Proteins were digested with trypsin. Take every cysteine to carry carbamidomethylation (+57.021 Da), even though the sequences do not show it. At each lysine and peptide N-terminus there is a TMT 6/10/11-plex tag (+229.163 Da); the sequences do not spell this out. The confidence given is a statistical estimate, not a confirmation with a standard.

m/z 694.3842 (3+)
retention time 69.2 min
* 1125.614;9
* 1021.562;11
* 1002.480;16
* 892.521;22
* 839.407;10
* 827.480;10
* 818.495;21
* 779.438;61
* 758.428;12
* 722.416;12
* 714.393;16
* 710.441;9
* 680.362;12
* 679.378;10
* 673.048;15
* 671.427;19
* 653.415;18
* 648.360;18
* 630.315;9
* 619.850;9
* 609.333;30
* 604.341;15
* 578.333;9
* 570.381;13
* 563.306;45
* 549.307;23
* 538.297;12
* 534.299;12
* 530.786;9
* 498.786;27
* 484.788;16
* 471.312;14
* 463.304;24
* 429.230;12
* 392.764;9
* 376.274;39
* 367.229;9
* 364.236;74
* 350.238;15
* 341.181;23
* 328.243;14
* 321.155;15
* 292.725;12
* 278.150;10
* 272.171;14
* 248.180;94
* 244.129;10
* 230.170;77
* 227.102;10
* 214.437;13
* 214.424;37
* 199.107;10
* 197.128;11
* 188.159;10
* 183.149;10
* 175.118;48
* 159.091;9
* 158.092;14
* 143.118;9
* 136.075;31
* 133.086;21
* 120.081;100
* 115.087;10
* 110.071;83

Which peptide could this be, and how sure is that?
1) RLIDM[+15.9949]GEEIGLATVYR, probability 90%

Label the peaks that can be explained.
* 136.075 = immonium Y
* 158.092 = y1-NH3
* 175.118 = y1
* 230.170 = cleaved tag
* 321.155 = y2-NH3
* 364.236 = b4 2+
* 530.786 = b7 2+
* 538.297 = y4
* 609.333 = y5
* 673.048 = precursor-CH4SO 3+
* 680.362 = b10 2+
* 710.441 = b4-NH3
* 722.416 = y6
* 779.438 = y7
* 892.521 = y8
* 1021.562 = y9
* 1125.614 = b8-CH4SO

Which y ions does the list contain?
y1, y4, y5, y6, y7, y8 and y9.